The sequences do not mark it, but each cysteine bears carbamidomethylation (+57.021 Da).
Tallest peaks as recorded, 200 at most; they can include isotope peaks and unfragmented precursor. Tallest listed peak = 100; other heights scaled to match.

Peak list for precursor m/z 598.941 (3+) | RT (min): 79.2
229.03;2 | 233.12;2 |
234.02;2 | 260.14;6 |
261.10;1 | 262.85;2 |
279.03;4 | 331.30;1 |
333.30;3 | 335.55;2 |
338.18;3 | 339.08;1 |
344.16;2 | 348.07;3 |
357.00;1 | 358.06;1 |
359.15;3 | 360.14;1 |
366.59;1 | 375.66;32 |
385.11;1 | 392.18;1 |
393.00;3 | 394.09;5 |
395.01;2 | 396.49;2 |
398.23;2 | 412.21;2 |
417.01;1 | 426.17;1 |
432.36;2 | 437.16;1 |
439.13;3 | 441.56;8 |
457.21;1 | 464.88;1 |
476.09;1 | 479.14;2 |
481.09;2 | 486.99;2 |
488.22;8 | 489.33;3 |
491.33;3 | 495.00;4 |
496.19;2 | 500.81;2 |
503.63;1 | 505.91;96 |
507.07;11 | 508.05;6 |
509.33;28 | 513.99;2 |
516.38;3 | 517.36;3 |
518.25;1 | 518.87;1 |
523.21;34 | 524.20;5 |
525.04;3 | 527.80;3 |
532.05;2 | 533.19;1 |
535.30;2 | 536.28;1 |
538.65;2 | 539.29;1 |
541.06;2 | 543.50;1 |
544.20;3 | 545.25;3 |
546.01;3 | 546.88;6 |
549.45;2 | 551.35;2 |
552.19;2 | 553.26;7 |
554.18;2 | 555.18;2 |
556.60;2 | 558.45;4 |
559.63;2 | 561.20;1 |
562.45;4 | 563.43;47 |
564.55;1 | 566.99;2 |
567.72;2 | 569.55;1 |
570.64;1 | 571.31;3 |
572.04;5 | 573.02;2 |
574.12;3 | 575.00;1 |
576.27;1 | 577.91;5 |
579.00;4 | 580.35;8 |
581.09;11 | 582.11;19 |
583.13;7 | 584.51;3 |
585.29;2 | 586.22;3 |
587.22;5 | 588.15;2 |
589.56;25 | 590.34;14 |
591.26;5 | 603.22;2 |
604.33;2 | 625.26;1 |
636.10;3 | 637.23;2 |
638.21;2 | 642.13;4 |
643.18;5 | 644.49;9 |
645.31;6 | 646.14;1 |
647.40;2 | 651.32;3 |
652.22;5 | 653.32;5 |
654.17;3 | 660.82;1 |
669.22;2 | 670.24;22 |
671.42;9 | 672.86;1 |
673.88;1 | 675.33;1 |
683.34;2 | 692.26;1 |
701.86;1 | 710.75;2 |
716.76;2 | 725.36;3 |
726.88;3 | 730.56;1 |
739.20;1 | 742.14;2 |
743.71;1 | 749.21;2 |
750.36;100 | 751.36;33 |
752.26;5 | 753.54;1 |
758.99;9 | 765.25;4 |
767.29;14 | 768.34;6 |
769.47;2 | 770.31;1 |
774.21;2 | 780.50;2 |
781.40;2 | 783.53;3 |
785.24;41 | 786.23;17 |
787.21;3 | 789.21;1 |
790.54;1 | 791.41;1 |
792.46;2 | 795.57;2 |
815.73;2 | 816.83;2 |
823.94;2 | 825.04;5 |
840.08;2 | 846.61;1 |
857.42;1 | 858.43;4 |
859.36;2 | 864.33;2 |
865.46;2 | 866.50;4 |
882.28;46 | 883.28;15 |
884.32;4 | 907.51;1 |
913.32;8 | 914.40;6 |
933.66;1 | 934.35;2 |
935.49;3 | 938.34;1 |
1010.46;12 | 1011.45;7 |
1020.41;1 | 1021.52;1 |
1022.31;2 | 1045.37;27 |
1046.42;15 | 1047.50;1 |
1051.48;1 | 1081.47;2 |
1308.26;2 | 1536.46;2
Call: YDDLYDPYFDLDIK
Assignment confidence: very high
Other contenders: nothing close
Mods: none
Share of listed intensity explained: 55%
Measured neutral mass: 1793.801 Da
Order not shown by the fragments: Y1-D2, L4-Y5, L11-D12, I13-K14
Marked peaks: y2 at 260.14, b2 at 279.03, y6^2+ at 375.66, b3 at 394.09, b3 isotope at 395.01, y4 at 488.22, y4 isotope at 489.33, y8^2+ at 505.91, b8^2+ at 523.21, y9^2+ at 563.43, y5-17 at 586.22, y5 at 603.22, b5-18 at 652.22, b5 at 670.24, b5 isotope at 671.42, y6 at 750.36, y6 isotope at 751.36, y12^2+ at 758.99, b6-18 at 767.29, b6 at 785.24, b6 isotope at 786.23, b7-18 at 864.33, b7 at 882.28, b7 isotope at 883.28, y7 at 913.32, y7 isotope at 914.40, y8 at 1010.46, y8 isotope at 1011.45, b8 at 1045.37, b8 isotope at 1046.42

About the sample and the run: Digest: trypsin. The method of fragmentation was CID. Fragment m/z values are accurate only to about 0.5.